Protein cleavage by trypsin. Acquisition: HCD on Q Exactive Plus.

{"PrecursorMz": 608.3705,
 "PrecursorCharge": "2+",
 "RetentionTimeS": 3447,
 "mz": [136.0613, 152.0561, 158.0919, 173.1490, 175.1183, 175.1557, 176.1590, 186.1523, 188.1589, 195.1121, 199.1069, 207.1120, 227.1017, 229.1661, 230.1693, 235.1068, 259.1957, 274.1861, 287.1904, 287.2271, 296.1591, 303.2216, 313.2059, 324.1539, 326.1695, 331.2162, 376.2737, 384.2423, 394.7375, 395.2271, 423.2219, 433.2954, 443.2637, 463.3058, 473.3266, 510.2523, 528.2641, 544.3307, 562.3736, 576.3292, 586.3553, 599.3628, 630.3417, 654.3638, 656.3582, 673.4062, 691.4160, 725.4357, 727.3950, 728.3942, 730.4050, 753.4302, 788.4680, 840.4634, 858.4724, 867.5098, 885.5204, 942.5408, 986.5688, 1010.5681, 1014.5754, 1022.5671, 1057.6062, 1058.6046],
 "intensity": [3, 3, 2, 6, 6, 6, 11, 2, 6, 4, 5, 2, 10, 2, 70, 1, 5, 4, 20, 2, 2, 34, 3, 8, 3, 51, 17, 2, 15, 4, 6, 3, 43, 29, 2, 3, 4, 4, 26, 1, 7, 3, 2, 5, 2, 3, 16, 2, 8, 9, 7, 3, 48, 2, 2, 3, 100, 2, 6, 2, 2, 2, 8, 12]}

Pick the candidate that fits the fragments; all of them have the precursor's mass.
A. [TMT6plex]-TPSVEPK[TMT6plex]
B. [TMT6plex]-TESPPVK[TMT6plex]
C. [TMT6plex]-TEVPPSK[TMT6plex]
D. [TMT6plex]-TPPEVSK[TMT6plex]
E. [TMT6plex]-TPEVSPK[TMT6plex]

D

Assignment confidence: 99%
Peak assignments: 195.1121 is int(PP); 199.1069 is int(PE-CO); 227.1017 is int(PE); 230.1693 is tag ion; 303.2216 is a1; 324.1539 is int(PPE); 326.1695 is int(PEV); 331.2162 is b1; 376.2737 is y1; 394.7375 is y5 2+; 423.2219 is int(PPEV); 443.2637 is y6 2+; 463.3058 is y2; 510.2523 is int(PPEVS); 562.3736 is y3; 599.3628 is precursor-H2O 2+; 654.3638 is b4; 673.4062 is y4-H2O; 691.4160 is y4; 725.4357 is a5; 753.4302 is b5; 788.4680 is y5; 840.4634 is b6; 867.5098 is y6-H2O; 885.5204 is y6